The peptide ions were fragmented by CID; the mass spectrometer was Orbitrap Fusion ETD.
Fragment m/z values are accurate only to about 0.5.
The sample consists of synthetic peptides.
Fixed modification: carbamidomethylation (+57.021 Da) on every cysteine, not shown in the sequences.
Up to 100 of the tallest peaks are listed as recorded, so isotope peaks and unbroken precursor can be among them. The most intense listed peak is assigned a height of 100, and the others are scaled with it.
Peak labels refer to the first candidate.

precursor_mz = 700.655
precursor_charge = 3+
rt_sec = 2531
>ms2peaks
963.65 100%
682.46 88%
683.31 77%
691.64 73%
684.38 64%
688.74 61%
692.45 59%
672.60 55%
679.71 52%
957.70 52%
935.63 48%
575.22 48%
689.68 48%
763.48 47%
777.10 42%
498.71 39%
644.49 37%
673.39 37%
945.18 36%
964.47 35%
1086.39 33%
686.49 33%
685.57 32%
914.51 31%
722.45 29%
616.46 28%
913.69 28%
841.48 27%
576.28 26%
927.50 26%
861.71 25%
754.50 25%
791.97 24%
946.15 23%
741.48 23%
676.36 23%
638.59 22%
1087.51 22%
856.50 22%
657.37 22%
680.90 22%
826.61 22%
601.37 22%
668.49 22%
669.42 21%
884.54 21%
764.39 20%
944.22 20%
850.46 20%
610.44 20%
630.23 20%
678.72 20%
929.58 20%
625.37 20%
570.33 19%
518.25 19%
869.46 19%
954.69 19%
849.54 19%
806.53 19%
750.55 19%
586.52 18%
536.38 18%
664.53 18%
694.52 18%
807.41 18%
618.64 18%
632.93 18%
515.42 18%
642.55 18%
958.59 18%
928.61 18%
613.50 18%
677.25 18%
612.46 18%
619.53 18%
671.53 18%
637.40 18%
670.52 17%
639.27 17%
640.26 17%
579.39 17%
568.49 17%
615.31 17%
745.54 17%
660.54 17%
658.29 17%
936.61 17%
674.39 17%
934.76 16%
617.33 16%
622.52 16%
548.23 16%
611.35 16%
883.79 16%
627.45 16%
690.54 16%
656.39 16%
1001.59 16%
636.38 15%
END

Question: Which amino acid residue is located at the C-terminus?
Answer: R (arginine).

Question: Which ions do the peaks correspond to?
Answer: 963.65 [b19++], 679.71 [y12++], 575.22 [y5+], 763.48 [b15++], 1086.39 [y9+], 722.45 [y6+], 616.46 [b13++], 791.97 [b16++], 1087.51 [y9+ 13C], 856.50 [b9+], 630.23 [b7+], 518.25 [y4+], 869.46 [y7+], 849.54 [b17++], 536.38 [b12++], 579.39 [y10++]

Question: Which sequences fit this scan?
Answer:
1. HSGSSSSLLSAGCFFGDEVR 0.99

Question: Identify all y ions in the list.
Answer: y4, y5, y6, y7, y9, y10 and y12.

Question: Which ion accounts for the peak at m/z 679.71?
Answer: The signal at m/z 679.71 corresponds to y12++, namely the last 12 residues (LSAGCFFGDEVR), charge 2+.

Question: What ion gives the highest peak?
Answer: Ion: b19++. m/z: 963.65. Corresponds to the first 19 residues (HSGSSSSLLSAGCFFGDEV), charge 2+.